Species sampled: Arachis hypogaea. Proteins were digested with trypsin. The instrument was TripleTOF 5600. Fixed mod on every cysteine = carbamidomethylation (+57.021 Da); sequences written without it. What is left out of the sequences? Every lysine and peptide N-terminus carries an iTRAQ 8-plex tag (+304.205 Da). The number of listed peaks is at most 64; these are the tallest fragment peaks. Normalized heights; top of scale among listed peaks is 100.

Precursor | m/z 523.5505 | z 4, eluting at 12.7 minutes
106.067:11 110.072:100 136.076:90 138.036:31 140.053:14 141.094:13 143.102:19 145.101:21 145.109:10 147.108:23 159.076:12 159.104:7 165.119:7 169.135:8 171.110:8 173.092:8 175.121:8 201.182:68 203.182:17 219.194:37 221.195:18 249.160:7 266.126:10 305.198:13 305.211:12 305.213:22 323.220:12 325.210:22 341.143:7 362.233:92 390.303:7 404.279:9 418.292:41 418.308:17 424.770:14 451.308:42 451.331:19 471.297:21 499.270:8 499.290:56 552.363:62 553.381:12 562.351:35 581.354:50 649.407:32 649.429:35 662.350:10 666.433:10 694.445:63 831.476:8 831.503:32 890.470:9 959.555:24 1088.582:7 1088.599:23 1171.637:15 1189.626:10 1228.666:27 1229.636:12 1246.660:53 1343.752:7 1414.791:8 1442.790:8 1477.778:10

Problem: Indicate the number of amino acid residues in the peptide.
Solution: The peptide has 13 residues.

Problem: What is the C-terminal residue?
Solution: Lysine, symbol K.

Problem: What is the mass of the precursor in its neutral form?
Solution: A neutral mass of 2090.173 Da follows from (m/z − 1.00728) × 4.

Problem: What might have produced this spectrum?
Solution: IYLHQETGPVPTK
Confidence: 99%

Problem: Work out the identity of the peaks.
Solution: 110.072 immonium H, 136.076 immonium Y, 159.076 internal TG, 305.211 tag ion, 325.210 y3 2+, 390.303 a1, 418.292 b1, 451.308 y1, 552.363 y2, 581.354 b2, 649.429 y3, 666.433 a3, 694.445 b3, 831.503 b4, 959.555 b5, 1088.599 b6, 1171.637 b7-H2O, 1189.626 b7, 1228.666 b8-H2O, 1229.636 b8-NH3, 1246.660 b8, 1343.752 b9, 1414.791 a10, 1442.790 b10